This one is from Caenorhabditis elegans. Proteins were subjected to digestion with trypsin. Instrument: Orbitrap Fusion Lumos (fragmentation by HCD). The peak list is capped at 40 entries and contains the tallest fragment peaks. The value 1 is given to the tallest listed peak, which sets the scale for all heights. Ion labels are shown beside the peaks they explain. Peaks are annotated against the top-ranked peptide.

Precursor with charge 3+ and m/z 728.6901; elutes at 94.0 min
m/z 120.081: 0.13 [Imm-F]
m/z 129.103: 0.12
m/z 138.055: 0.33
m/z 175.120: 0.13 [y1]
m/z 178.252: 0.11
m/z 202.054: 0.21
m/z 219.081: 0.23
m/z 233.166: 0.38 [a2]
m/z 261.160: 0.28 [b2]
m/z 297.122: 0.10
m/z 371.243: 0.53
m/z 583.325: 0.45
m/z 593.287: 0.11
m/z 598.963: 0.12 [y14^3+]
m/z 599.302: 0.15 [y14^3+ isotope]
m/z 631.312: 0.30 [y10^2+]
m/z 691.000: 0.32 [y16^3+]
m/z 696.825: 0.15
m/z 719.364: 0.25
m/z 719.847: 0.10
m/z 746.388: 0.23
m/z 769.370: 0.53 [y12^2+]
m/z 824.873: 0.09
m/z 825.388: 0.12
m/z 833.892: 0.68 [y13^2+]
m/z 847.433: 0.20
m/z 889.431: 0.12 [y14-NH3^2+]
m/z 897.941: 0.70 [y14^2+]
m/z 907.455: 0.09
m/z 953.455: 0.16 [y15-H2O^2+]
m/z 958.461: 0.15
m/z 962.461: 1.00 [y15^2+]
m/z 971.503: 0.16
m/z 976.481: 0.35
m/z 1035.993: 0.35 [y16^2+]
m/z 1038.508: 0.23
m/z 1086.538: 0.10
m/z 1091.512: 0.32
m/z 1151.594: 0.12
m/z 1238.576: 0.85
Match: IFEKEFELEQENTESRR - 90%
Mods: none | Molecular formula: C94H146N26O34 | Theoretical neutral mass: 2183.0495 Da | Mass error: -0.5 ppm | Bond coverage: 7 of 16 | Residues the ladder does not order: F6-E7, L8-R16